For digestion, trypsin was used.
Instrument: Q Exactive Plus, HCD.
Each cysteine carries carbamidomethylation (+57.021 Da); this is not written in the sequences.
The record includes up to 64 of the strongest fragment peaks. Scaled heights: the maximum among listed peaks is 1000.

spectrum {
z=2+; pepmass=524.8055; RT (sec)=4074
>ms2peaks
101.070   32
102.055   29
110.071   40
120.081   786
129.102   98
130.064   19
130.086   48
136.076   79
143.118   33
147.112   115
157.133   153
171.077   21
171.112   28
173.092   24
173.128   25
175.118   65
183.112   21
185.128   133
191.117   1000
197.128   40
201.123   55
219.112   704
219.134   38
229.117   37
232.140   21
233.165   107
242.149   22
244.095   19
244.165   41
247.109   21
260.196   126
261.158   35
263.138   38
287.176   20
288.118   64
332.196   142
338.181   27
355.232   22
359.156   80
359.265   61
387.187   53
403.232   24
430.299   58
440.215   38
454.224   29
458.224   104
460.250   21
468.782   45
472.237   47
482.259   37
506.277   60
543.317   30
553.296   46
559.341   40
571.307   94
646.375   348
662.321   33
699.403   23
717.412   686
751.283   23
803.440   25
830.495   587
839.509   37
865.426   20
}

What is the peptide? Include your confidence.
AFLASEAVIK (prob. 0.99)

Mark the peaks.
102.055: imm(E)
120.081: imm(F)
129.102: y1-H2O
130.086: y1-NH3
143.118: int. AV-CO
147.112: y1
157.133: int. LA-CO
171.112: int. AV
185.128: int. LA
191.117: a2
219.112: b2
233.165: int. FL-CO
260.196: y2
261.158: int. FL
288.118: int. ASE
332.196: b3
359.156: int. ASEA
359.265: y3
387.187: int. SEAV
403.232: b4
430.299: y4
559.341: y5
646.375: y6
699.403: y7-H2O
717.412: y7
830.495: y8

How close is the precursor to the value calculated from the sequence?
Compared with the calculated m/z (524.8055), the error amounts to 0.0 ppm.

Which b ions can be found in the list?
b2, b3 and b4.

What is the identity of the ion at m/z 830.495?
The peak at m/z 830.495 is y8: the last 8 residues (LASEAVIK), charge 1+.